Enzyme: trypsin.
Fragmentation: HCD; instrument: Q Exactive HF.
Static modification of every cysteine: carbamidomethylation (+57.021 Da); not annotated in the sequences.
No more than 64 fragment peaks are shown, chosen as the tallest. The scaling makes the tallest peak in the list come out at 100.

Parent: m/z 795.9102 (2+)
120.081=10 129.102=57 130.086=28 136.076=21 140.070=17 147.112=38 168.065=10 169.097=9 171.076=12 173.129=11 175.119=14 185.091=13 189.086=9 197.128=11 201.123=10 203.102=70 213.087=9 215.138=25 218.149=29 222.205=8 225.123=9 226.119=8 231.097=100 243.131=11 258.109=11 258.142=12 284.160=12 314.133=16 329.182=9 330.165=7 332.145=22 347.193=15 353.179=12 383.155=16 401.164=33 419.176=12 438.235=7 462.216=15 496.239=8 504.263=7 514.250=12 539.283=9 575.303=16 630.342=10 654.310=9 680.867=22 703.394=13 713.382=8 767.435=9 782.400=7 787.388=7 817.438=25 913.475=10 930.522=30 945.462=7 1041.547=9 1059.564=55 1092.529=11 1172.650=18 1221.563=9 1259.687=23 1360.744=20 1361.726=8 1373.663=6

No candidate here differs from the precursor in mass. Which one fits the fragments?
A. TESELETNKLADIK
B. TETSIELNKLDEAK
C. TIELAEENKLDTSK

Choose B, TETSIELNKLDEAK.

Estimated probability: 99%
Peak identities:
129.10: y1-H2O
130.09: y1-NH3
147.11: y1
171.08: int TS-H2O
189.09: int TS
201.12: y2-NH3
203.10: a2
213.09: b2-H2O
218.15: y2
231.10: b2
314.13: b3-H2O
329.18: y3-H2O
330.17: y3-NH3
332.15: b3
347.19: y3
401.16: b4-H2O
419.18: b4
462.22: y4
514.25: b5-H2O
575.30: y5
630.34: y11++
680.87: y12++
703.39: y6
817.44: y7
930.52: y8
1041.55: y9-H2O
1059.56: y9
1172.65: y10
1259.69: y11
1360.74: y12
1373.66: b12
Apparently also in the isolation window: ELQEFYKDTYQK, charge 2, m/z 796.38; its peaks: b2 243.13, y3 438.24, y4 539.28, y5 654.31, y6 782.40, y7 945.46, y8 1092.53